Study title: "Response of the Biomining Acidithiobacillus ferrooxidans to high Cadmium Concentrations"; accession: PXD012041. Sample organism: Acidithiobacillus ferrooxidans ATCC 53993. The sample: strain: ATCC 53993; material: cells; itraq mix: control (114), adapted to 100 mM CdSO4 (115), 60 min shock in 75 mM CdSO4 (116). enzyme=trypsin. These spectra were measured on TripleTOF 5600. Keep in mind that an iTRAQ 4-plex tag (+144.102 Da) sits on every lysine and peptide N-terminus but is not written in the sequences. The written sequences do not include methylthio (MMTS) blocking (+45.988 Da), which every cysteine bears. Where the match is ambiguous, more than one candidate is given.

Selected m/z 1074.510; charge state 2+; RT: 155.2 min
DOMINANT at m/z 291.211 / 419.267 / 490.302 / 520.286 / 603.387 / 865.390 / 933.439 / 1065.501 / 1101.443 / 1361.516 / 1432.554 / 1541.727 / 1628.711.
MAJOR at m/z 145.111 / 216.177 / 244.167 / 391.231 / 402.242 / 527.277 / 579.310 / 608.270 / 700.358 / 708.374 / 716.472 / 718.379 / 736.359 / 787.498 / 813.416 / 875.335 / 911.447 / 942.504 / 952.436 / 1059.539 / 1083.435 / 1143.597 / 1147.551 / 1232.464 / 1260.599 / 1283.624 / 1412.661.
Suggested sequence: VFESEESCMEAILAQK
Conf.: 0.99
Molecular formula: C86[13C]6H150N20[15N]2O30S3
Calculated mass: 2147.0192 Da
Matched intensity: 65%
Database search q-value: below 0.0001
Source protein: Dihydroxy-acid dehydratase (ilvD-1, B7JB12)
Precursor neutral mass: 2147.005 Da
Order taken from the database: V1-E3
Fragment ions:
291.211,y1
402.242,y2-NH3
419.267,y2
490.302,y3
520.286,b3
603.387,y4
716.472,y5
736.359,b5
787.498,y6
865.390,b6
952.436,b7
1065.501,precursor-H2O++
1083.435,b8-H2O
1101.443,b8
1232.464,b9
1283.624,y10
1361.516,b10
1412.661,y11
1432.554,b11
1541.727,y12
1628.711,y13